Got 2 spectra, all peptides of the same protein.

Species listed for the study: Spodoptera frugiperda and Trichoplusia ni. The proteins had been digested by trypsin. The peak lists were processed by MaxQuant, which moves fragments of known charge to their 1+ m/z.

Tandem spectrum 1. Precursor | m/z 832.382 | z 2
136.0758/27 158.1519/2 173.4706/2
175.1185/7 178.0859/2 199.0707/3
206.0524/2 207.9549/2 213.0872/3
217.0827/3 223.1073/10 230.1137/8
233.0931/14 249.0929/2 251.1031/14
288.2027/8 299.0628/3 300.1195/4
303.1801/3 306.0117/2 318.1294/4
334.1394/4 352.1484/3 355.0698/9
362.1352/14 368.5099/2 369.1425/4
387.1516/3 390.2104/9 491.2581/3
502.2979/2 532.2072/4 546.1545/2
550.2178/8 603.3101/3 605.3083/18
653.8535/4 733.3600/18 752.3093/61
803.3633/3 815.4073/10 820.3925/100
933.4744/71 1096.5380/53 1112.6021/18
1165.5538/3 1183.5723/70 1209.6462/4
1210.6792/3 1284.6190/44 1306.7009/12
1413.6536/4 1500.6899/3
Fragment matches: 136.0758 (imm(Y)), 175.1185 (y1+), 199.0707 (internal SE-H2O), 217.0827 (internal SE), 223.1073 (a2+), 233.0931 (b2-H2O+), 251.1031 (b2+), 300.1195 (internal SET-H2O), 303.1801 (y2+), 318.1294 (internal SET), 352.1484 (a3+), 362.1352 (b3-H2O+), 390.2104 (y3+), 491.2581 (y4+), 550.2178 (b5-H2O+), 733.3600 (y6+), 803.3633 (y7-NH3+), 820.3925 (y7+), 933.4744 (y8+), 1096.5380 (y9+), 1165.5538 (y10-H2O+), 1183.5723 (y10+), 1284.6190 (y11+), 1413.6536 (y12+), 1500.6899 (y13+)
Top candidate: YSETSYLSQNTSQR (very high)

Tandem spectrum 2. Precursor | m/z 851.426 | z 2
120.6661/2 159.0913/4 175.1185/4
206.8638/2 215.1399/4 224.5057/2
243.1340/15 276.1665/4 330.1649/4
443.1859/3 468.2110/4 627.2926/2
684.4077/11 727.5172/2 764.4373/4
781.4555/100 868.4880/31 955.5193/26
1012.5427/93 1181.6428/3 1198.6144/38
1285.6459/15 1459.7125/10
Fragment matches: 159.0913 (imm(W)), 175.1185 (y1+), 215.1399 (a2+), 243.1340 (b2+), 276.1665 (y2+), 330.1649 (b3+), 684.4077 (y6+), 764.4373 (y7-NH3+), 781.4555 (y7+), 868.4880 (y8+), 955.5193 (y9+), 1012.5427 (y10+), 1198.6144 (y11+), 1285.6459 (y12+), 1459.7125 (y14+)
Top candidate: LESSSWGSSPPPTITR (very high)

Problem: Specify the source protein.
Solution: Proteoglycan 4 isoform X1 (LOC113497852, A0A7E5VYH8, Trichoplusia ni).

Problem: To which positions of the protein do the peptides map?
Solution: LESSSWGSSPPPTITR (203-218), YSETSYLSQNTSQR (391-404).

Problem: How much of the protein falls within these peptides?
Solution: Covered residues: 30/581 (5%).